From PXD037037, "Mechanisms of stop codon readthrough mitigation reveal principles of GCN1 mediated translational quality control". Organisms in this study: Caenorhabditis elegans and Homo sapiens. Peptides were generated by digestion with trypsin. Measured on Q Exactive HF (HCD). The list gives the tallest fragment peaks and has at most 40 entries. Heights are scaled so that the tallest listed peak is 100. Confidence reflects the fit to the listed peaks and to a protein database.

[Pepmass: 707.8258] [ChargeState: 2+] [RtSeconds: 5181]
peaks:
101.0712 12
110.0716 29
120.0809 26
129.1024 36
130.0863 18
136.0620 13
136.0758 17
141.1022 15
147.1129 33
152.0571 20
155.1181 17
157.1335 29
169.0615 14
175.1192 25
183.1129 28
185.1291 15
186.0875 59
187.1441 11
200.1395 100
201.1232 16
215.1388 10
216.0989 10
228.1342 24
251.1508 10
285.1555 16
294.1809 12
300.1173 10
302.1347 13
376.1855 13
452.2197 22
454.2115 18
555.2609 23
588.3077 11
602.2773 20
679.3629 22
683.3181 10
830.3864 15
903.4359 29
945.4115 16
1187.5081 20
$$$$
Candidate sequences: {"NINQDFQTC[Carbamidomethyl]FK": 0.99}
Modifications: carbamidomethylation on C9; Formula: C61H91N17O20S; Calculated mass: 1413.6347 Da; Error: +1.7 ppm; Bond coverage: 8 of 10; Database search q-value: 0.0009; Protein: Secreted protein (C43G2.3, Q94173); Precursor neutral mass: 1413.637 Da
Matched peaks: 101.0712 -> Imm-Q, 120.0809 -> Imm-F, 129.1024 -> y1-H2O, 130.0863 -> y1-NH3, 147.1129 -> y1, 200.1395 -> a2, 228.1342 -> b2, 294.1809 -> y2, 454.2115 -> y3, 555.2609 -> y4, 683.3181 -> y5, 830.3864 -> y6, 945.4115 -> y7, 1187.5081 -> y9